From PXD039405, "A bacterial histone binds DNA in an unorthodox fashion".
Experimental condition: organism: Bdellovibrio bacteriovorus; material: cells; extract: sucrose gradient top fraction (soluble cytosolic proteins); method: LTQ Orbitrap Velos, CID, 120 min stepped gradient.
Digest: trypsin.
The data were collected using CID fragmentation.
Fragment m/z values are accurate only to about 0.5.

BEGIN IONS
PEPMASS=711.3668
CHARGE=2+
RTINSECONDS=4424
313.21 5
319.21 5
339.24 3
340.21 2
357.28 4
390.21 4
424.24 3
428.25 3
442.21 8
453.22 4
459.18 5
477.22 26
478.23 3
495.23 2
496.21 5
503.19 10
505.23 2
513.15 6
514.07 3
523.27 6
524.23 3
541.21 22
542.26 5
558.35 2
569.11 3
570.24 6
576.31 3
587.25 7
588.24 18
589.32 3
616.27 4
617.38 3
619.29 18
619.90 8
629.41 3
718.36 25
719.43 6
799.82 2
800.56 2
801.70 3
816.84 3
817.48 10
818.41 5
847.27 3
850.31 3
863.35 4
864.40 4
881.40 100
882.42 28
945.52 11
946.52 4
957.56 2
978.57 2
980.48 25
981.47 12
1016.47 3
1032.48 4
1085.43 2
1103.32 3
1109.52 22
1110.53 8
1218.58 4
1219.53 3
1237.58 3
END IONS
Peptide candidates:
1. LAQEVYIQSADGK	almost certain
Precursor error: -0.5 ppm
Matched intensity: 79%
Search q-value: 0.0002
Source protein: Putative lipoprotein (Bd0296, Q6MR05)
Organism: Bdellovibrio bacteriovorus
Precursor neutral mass: 1420.719 Da
Peak assignments:
313.21 b3
319.21 y3
390.21 y4
424.24 b4-H2O
442.21 b4
459.18 y5-H2O
477.22 y5
478.23 y5 isotope
523.27 b5-H2O
541.21 b5
542.26 b5 isotope
587.25 y6-H2O
588.24 y6-NH3
589.32 y6-NH3 isotope
619.29 y11++
718.36 y7
719.43 y7 isotope
817.48 b7
818.41 b7 isotope
863.35 y8-H2O
864.40 y8-NH3
881.40 y8
882.42 y8 isotope
945.52 b8
946.52 b8 isotope
980.48 y9
981.47 y9 isotope
1032.48 b9
1109.52 y10
1110.53 y10 isotope
1218.58 b11
1237.58 y11